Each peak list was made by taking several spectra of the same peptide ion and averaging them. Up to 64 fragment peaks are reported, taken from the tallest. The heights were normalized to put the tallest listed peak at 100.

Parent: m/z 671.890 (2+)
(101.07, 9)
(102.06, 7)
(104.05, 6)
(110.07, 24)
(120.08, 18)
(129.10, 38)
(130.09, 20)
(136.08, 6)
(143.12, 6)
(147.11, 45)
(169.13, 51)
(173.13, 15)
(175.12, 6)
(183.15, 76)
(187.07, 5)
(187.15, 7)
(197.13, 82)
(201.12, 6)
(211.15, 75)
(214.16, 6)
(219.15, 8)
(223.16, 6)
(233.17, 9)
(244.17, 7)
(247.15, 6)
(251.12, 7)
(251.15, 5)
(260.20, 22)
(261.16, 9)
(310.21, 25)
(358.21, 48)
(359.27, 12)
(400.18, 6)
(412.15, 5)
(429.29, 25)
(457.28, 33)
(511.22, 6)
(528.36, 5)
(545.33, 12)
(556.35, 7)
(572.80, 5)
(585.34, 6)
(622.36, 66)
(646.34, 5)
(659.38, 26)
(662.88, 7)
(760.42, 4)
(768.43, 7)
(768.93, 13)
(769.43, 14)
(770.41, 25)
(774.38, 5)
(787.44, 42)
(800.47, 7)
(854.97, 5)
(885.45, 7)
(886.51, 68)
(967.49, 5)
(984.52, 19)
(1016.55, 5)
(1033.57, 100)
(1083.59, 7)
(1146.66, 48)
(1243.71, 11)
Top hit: VPLFVQNGEVIK
How sure: very strong
Also possible: none found
Chemical formula: C63H103N15O17 | Bonds covered: 10 of 11 | Order not shown by the fragments: G8-E9
Fragment assignments: y9 at 1033.57, b2 at 197.13, int. PL-28 at 183.15, int. PL at 211.15, y8 at 886.51, y11^2+ at 622.36, a2 at 169.13, y10 at 1146.66, int. PLF at 358.21, y1 at 147.11, y7 at 787.44, y1-18 at 129.10, b4 at 457.28, y6 at 659.38, b3 at 310.21, y7-17 at 770.41, a4 at 429.29, y2 at 260.20, y1-17 at 130.09, b9 at 984.52, imm(F) at 120.08, y7-18 at 769.43, y5 at 545.33, y3 at 359.27, y11 at 1243.71, imm(Q) at 101.07, int. LF at 261.16, int. LF-28 at 233.17, int. FV-28 at 219.15, b10 at 1083.59, b5 at 556.35, imm(E) at 102.06, int. NGEV at 400.18, int. PLFVQ at 585.34, int. FV at 247.15, a5 at 528.36, int. GE at 187.07, y9-17 at 1016.55, b9-17 at 967.49

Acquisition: This one is from Escherichia coli. Fragmented using HCD.